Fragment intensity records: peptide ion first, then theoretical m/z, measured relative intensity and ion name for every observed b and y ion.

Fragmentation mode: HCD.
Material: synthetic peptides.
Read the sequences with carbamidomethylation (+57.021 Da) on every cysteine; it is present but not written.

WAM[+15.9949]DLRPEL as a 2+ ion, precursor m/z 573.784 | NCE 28
132.102 Th, 400 y1
258.124 Th, 3300 b2
261.145 Th, 100 y2
358.197 Th, 3200 y3
405.159 Th, 800 b3
443.716 Th, 100 b7++
445.226 Th, 1200 y7++
480.745 Th, 700 y8++
508.237 Th, 700 b8++
514.298 Th, 3501 y4
520.186 Th, 600 b4
627.382 Th, 4299 y5
633.270 Th, 300 b5
742.409 Th, 4699 y6
789.371 Th, 1700 b6
889.445 Th, 9999 y7
960.482 Th, 7900 y8
1015.467 Th, 800 b8

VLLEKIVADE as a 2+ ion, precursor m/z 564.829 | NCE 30
148.060 Th, 3479 y1
213.160 Th, 8261 b2
263.087 Th, 3913 y2
326.244 Th, 870 b3
334.124 Th, 1305 y3
455.286 Th, 435 b4
458.753 Th, 435 y8++
546.277 Th, 435 y5
583.381 Th, 2174 b5
674.372 Th, 1305 y6
696.465 Th, 1739 b6
795.534 Th, 1305 b7
803.415 Th, 3479 y7
866.571 Th, 870 b8
916.499 Th, 9999 y8
981.598 Th, 870 b9
1029.583 Th, 870 y9

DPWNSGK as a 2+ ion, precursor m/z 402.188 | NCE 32
147.113 Th, 2400 y1
204.134 Th, 2600 y2
213.087 Th, 2099 b2
291.166 Th, 6000 y3
344.674 Th, 7997 y6++
399.166 Th, 600 b3
405.209 Th, 9301 y4
591.289 Th, 9999 y5
688.341 Th, 800 y6

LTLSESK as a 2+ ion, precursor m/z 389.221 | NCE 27
147.113 Th, 400 y1
215.139 Th, 2700 b2
234.145 Th, 3200 y2
282.155 Th, 100 y5++
363.187 Th, 700 y3
450.219 Th, 4199 y4
563.304 Th, 9999 y5
664.351 Th, 7900 y6

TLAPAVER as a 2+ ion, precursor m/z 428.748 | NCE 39
175.119 Th, 5000 y1
215.139 Th, 7699 b2
286.164 Th, 2800 y5++
304.162 Th, 900 y2
403.230 Th, 2099 y3
474.267 Th, 6401 y4
571.320 Th, 9999 y5
642.357 Th, 6699 y6
755.441 Th, 300 y7

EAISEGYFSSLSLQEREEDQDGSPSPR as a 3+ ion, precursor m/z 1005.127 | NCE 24
175.119 Th, 787 y1
201.087 Th, 3708 b2
314.171 Th, 1349 b3
401.203 Th, 674 b4
456.257 Th, 562 y4
530.246 Th, 449 b5
587.267 Th, 562 b6
600.310 Th, 2359 y6
750.330 Th, 674 b7
751.329 Th, 899 y13++
815.359 Th, 899 y14++
843.396 Th, 2023 y8
871.901 Th, 674 y15++
915.417 Th, 3034 y16++
971.959 Th, 1124 y17++
1015.475 Th, 2697 y18++
1058.991 Th, 5732 y19++
1132.525 Th, 8764 y20++
1184.547 Th, 899 b11
1214.057 Th, 3034 y21++
1242.567 Th, 9999 y22++
1307.089 Th, 3596 y23++
1350.605 Th, 7753 y24++

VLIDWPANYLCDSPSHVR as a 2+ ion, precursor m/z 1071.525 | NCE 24
175.119 Th, 1000 y1
213.160 Th, 1500 b2
274.187 Th, 700 y2
326.244 Th, 500 b3
441.271 Th, 1700 b4
595.331 Th, 1100 y5
627.350 Th, 2300 b5
682.363 Th, 1899 y6
724.403 Th, 900 b6
758.354 Th, 4599 y13++
797.390 Th, 600 y7
851.394 Th, 7001 y14++
908.907 Th, 2300 y15++
957.421 Th, 1600 y8
965.449 Th, 2300 y16++
1021.991 Th, 500 y17++
1070.505 Th, 1400 y9
1072.546 Th, 600 b9
1233.568 Th, 800 y10
1345.661 Th, 400 b11
1347.611 Th, 1000 y11
1418.648 Th, 1300 y12
1515.701 Th, 9999 y13
1701.780 Th, 700 y14
1816.807 Th, 1100 y15

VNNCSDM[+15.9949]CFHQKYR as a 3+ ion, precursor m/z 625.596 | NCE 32
175.119 Th, 1899 y1
214.119 Th, 5497 b2
328.162 Th, 1400 b3
338.182 Th, 2400 y2
366.201 Th, 600 y5++
439.735 Th, 200 y6++
466.277 Th, 2099 y3
519.751 Th, 1400 y7++
593.268 Th, 4299 y8++
594.336 Th, 3401 y4
650.782 Th, 4199 y9++
694.298 Th, 9999 y10++
731.395 Th, 3999 y5
774.313 Th, 7201 y11++
831.335 Th, 9101 y12++
878.463 Th, 1500 y6
888.356 Th, 5600 y13++
1038.494 Th, 1200 y7
1185.529 Th, 200 y8
1387.588 Th, 300 y10

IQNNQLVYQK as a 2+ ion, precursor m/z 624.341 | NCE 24
147.113 Th, 1400 y1
242.150 Th, 4199 b2
275.171 Th, 1100 y2
356.193 Th, 600 b3
438.235 Th, 4199 y3
470.236 Th, 600 b4
537.303 Th, 1700 y4
567.799 Th, 2700 y9++
598.294 Th, 800 b5
650.387 Th, 1200 y5
711.378 Th, 600 b6
778.446 Th, 800 y6
810.447 Th, 600 b7
892.489 Th, 1500 y7
973.510 Th, 300 b8
1006.532 Th, 9999 y8
1101.569 Th, 500 b9
1134.590 Th, 500 y9

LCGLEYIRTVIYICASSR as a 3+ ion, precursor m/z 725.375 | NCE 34
175.119 Th, 1500 y1
274.122 Th, 1400 b2
331.143 Th, 1100 b3
420.220 Th, 400 y4
553.787 Th, 300 b9++
580.251 Th, 1800 y5
663.353 Th, 900 y11++
693.335 Th, 1300 y6
801.427 Th, 1999 y13++
856.398 Th, 1600 y7
865.948 Th, 2500 y14++
922.490 Th, 1300 y15++
951.001 Th, 9999 y16++
969.482 Th, 1200 y8
1031.016 Th, 4499 y17++
1169.598 Th, 400 y10

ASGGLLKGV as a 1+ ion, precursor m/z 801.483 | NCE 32
159.076 Th, 100 b2
216.098 Th, 100 b3
273.119 Th, 3000 b4
303.203 Th, 9901 y3
386.203 Th, 9999 b5
416.287 Th, 3401 y4
499.287 Th, 4099 b6
529.371 Th, 300 y5
586.392 Th, 300 y6
627.382 Th, 1300 b7
643.414 Th, 900 y7
684.404 Th, 3300 b8
730.446 Th, 400 y8

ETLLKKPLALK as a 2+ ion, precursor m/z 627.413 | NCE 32
147.113 Th, 7597 y1
231.098 Th, 4699 b2
260.197 Th, 4799 y2
331.234 Th, 2300 y3
344.182 Th, 6498 b3
399.284 Th, 1200 y7++
444.318 Th, 500 y4
455.826 Th, 2800 y8++
457.266 Th, 1600 b4
512.368 Th, 5800 y9++
541.371 Th, 9999 y5
554.360 Th, 900 b10++
562.892 Th, 4599 y10++
669.466 Th, 8998 y6
713.456 Th, 1100 b6
797.561 Th, 9198 y7
910.645 Th, 5200 y8
923.592 Th, 400 b8
994.630 Th, 1700 b9
1023.729 Th, 1899 y9
1107.714 Th, 1600 b10

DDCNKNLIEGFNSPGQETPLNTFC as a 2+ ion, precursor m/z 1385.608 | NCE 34
179.048 Th, 4099 y1
231.061 Th, 300 b2
326.117 Th, 4499 y2
391.092 Th, 1000 b3
427.165 Th, 700 y3
505.135 Th, 900 b4
541.208 Th, 1200 y4
633.230 Th, 1200 b5
654.292 Th, 200 y5
747.273 Th, 2099 b6
751.344 Th, 9999 y6
852.392 Th, 1999 y7
860.357 Th, 2800 b7
973.441 Th, 1899 b8
981.435 Th, 200 y8
1102.483 Th, 1000 b9
1159.505 Th, 200 b10
1166.515 Th, 100 y10
1263.567 Th, 1600 y11
1306.573 Th, 300 b11
1350.599 Th, 200 y12
1420.616 Th, 200 b12